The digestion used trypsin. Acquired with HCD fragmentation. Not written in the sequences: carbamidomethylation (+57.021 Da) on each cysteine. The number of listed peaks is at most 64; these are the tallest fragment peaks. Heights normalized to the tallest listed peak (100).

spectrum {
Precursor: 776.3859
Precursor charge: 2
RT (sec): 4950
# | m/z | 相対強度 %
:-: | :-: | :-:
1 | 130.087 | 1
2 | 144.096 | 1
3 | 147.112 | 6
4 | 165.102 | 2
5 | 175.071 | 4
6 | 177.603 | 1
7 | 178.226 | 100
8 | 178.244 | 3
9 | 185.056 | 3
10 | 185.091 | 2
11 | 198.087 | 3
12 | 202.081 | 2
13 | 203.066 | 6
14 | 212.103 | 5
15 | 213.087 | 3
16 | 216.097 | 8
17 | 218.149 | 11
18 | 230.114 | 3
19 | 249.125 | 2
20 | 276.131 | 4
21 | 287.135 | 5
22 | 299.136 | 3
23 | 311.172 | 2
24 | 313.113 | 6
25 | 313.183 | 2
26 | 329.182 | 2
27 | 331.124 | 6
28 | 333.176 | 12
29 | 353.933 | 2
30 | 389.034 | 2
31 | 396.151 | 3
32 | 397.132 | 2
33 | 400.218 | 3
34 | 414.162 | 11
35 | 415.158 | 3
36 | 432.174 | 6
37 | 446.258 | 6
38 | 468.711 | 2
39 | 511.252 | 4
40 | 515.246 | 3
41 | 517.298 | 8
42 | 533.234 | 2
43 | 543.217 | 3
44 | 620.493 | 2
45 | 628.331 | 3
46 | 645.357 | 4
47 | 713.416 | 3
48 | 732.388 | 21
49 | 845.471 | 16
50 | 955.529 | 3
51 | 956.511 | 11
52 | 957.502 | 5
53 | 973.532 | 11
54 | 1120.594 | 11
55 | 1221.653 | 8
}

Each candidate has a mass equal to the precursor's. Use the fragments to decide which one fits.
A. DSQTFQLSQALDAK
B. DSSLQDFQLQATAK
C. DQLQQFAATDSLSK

A - DSQTFQLSQALDAK.

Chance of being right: 99%
Fragment annotation: 147.11 (y1+) | 218.15 (y2+) | 333.18 (y3+) | 446.26 (y4+) | 517.30 (y5+) | 645.36 (y6+) | 732.39 (y7+) | 845.47 (y8+) | 973.53 (y9+) | 1120.59 (y10+) | 1221.65 (y11+) | 203.07 (b2+) | 331.12 (b3+) | 432.17 (b4+) | 130.09 (y1-NH3+) | 628.33 (y6-NH3+) | 955.53 (y9-H2O+) | 956.51 (y9-NH3+) | 185.06 (b2-H2O+) | 313.11 (b3-H2O+) | 414.16 (b4-H2O+) | 175.07 (a2+) | 198.09 (int. SQ-H2O) | 212.10 (int. QT-H2O) | 216.10 (int. SQ) | 230.11 (int. QT) | 249.13 (int. TF) | 287.14 (int. SQA) | 311.17 (int. QLS-H2O) | 329.18 (int. QLS) | 400.22 (int. LSQA)